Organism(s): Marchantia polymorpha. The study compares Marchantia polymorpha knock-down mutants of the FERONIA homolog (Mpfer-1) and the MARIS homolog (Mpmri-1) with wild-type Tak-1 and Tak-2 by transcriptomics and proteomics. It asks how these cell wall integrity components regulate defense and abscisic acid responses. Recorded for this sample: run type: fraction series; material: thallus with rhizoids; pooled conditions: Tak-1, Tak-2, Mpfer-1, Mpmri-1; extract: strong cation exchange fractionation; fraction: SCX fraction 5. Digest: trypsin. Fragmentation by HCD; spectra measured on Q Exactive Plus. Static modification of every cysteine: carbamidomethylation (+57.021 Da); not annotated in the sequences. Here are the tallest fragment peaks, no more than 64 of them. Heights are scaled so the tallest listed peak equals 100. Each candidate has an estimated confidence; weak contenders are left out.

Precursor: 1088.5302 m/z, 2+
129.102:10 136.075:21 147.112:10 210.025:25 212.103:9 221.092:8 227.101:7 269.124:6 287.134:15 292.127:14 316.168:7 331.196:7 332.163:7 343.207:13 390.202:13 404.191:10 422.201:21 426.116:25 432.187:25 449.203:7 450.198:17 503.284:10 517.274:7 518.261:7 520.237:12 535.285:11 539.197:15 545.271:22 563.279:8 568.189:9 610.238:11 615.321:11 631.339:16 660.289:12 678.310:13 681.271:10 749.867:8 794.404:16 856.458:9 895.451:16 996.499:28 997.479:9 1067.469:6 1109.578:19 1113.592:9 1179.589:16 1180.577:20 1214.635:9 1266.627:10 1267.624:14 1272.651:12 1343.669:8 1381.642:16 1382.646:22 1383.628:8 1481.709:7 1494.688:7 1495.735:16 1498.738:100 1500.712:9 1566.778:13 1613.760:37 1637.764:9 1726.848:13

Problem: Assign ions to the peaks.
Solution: 147.112 -> y1 +K | 390.202 -> y3 +NE | 503.284 -> y4 +L | 631.339 -> y5 +Q | 794.404 -> y6 +Y | 895.451 -> y7 +T | 996.499 -> y8 +T | 1109.578 -> y9 +L | 1272.651 -> y10 +Y | 1498.738 -> y12 +PE | 749.867 -> y12++ | 1613.760 -> y13 +D | 1726.848 -> y14 +L | 287.134 -> b4 | 450.198 -> b5 +Y | 563.279 -> b6 +L | 678.310 -> b7 +D | 1067.469 -> b10 +PEY | 1382.646 -> b13 +LTT | 129.102 -> y1-H2O | 1481.709 -> y12-NH3 | 212.103 -> b3-H2O | 269.124 -> b4-H2O | 432.187 -> b5-H2O | 545.271 -> b6-H2O | 422.201 -> a5 | 535.285 -> a6 | 221.092 -> int(GY) | 227.101 -> int(PE) | 292.127 -> int(YQ) | 449.203 -> int(GYLD) | 136.075 -> imm Y

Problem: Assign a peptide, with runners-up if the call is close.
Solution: GTAGYLDPEYLTTYQLNEK [secure, 99%]